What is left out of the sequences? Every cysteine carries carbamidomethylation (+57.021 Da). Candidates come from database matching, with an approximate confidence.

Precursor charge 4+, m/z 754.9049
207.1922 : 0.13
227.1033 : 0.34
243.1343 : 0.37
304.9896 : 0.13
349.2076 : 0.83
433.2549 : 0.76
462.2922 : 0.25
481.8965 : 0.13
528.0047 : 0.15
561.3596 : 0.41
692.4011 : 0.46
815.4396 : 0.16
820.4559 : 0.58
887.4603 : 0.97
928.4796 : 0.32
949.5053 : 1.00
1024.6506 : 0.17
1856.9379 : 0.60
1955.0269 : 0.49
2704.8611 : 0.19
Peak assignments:
349.2076 y(3)
462.2922 y(4)
561.3596 y(5)
692.4011 y(6)
820.4559 y(7)
949.5053 y(8)
433.2549 b(3)
887.4603 b(7)
928.4796 b(16)++
1955.0269 b(17)
227.1033 int PE
243.1343 int EI
Sequences that fit:
1) RYLPEIDLEGDKISPEVLEQMVITTK [probable]
Elemental formula: C134H222N32O44S; Cleavages seen: 10 of 25; Protein match: AAA family ATPase, CDC48 subfamily (cdc48-1, A0A060HGR4); Residues: 408-433; Neutral mass: 3015.590 Da

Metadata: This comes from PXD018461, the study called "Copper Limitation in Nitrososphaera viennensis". The specimen is from Nitrososphaera viennensis EN76. Protein cleavage by trypsin. The experiment used Q Exactive Plus as its mass spectrometer. The peak lists were processed by MaxQuant, which moves fragments of known charge to their 1+ m/z.